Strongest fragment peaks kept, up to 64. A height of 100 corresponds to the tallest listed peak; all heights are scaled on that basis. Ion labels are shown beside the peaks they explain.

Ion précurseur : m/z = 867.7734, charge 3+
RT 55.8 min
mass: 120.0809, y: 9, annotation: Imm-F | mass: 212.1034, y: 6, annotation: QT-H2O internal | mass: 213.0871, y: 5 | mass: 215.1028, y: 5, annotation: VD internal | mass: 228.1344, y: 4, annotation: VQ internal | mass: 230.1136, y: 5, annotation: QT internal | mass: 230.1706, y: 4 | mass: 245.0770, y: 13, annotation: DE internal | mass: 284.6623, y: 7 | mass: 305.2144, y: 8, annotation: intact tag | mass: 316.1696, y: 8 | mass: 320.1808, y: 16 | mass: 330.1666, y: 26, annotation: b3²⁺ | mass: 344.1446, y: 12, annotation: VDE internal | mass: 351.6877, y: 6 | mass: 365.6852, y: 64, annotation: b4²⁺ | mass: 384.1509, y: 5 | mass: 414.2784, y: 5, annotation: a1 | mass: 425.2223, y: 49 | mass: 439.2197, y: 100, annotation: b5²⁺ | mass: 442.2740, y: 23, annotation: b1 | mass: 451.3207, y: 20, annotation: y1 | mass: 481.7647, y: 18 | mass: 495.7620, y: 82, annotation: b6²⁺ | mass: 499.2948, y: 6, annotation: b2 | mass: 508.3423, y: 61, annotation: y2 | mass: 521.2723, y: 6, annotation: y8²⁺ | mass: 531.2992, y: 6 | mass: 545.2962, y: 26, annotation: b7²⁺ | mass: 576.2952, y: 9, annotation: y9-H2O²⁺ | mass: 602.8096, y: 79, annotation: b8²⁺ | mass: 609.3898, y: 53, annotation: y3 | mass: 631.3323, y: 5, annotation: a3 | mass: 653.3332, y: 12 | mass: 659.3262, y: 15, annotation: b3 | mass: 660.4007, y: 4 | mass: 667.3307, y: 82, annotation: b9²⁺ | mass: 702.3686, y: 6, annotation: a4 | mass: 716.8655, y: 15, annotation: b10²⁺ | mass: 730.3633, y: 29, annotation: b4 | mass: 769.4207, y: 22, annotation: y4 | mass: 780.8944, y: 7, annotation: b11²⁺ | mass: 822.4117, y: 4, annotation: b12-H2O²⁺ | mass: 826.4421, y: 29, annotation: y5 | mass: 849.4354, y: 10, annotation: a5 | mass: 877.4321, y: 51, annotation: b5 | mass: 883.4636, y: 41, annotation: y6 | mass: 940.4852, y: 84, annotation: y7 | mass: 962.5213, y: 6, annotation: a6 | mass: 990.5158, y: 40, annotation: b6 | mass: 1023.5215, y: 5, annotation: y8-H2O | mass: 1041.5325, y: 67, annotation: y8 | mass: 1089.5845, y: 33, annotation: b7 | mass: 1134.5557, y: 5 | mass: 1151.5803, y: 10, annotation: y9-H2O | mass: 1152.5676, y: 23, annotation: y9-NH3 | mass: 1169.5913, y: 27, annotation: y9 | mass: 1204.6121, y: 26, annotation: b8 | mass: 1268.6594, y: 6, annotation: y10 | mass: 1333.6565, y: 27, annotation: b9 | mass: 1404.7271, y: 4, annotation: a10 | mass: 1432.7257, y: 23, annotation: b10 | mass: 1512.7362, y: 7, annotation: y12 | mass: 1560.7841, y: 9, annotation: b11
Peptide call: (+304.21)-HGC(+57.02)AFLVDEVQTGGGC(+57.02)TGK(+304.21)
Confidence: firm
Modifications: a TMTpro tag on the N-terminus, carbamidomethylation on C3, carbamidomethylation on C16 and a TMTpro tag on K19 | Chemical formula: C98[13C]14H179N27[15N]4O35S2 | Cleavages seen: 18 of 18 | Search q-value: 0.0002 | Protein match: 4-aminobutyrate aminotransferase, mitochondrial (Abat, P61922) | Location: 319-337 | Measured neutral mass: 2600.298 Da | Order not fixed by the main ion series: none

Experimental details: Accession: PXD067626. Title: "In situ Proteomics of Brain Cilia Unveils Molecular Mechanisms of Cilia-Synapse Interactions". Sample: Mus musculus. Experimental condition: extract: streptavidin-enriched biotinylated proteins; fraction: fraction 6. The digesting enzyme was trypsin. The fragments were produced by HCD.